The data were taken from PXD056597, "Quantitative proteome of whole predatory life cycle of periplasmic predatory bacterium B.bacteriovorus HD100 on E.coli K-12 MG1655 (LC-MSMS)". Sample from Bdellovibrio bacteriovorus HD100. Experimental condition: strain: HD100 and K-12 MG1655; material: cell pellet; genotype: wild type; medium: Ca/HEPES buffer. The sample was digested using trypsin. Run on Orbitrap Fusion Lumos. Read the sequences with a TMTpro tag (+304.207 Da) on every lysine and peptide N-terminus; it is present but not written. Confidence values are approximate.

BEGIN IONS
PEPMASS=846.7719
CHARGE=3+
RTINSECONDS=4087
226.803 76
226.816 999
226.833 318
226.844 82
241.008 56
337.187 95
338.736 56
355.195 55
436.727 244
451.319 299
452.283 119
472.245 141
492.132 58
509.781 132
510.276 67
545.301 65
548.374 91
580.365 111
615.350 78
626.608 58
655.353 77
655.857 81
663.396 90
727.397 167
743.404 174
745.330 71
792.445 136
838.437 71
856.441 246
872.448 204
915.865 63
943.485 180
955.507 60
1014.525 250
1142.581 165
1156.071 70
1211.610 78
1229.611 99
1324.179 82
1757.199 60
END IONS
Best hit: FYQEAAQSPVGTVEM(ox)EK - high
PTMs: oxidation on M15
Chemical formula: C100[13C]14H178N22[15N]4O36S
Theoretical neutral mass: 2537.2969 Da
Explained intensity: 49%
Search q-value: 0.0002
Organism: Bdellovibrio bacteriovorus
Observed mass: 2537.294 Da
Residues the ladder does not order: P9-T12
Assignments: y1 = 451.32 | b6 = 1014.53 | y4 = 856.44 | b4 = 872.45 | b5 = 943.49 | b3 = 743.40 | y3 = 727.40 | b7 = 1142.58 | y4-64 = 792.45 | b1 = 452.28 | y2 = 580.37 | b8 = 1229.61 | y3-64 = 663.40 | y9^2+ M+1 = 655.86 | b8-18 = 1211.61 | b2 = 615.35 | y9^2+ = 655.35 | y4-18 = 838.44 | y5 = 955.51 | y3-18^2+ = 355.20